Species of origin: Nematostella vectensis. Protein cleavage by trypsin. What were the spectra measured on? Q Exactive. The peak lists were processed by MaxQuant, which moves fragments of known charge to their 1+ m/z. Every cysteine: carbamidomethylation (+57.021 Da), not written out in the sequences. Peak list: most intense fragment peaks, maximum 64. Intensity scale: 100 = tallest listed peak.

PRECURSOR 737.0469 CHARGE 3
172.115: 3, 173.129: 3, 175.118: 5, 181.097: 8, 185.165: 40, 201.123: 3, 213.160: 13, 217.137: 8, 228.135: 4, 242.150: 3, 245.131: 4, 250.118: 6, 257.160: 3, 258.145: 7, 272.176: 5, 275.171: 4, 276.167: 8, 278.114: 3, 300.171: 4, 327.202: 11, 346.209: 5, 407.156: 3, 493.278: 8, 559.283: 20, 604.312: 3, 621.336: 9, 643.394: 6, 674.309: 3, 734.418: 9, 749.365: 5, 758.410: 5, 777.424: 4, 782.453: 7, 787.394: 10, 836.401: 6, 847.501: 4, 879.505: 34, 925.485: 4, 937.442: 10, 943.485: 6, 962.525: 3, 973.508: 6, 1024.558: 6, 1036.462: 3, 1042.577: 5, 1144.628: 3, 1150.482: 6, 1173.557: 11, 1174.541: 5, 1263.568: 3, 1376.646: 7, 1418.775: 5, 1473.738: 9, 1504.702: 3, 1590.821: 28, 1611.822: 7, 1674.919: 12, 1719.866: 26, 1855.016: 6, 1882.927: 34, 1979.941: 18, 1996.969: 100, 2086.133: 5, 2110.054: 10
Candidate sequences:
  VINYEGDRTAQDIIQFAQK, 99%
PTMs: none; Stretches of unproven order: G6-D7, R8-Q11, Q18-K19
Labelled peaks: 275.171 y2, 346.209 y3, 493.278 y4, 621.336 y5, 734.418 y6, 847.501 y7, 962.525 y8, 1418.775 y12, 1590.821 y14, 1719.866 y15, 1882.927 y16, 1996.969 y17, 2110.054 y18, 213.160 b2, 327.202 b3, 257.160 y2-H2O, 258.145 y2-NH3, 604.312 y5-NH3, 787.394 y14-NH3(2+), 1979.941 y17-NH3, 185.165 a2, 228.135 int. IN, 242.150 int. IQ, 250.118 int. NY-CO, 278.114 int. NY, 407.156 int. NYE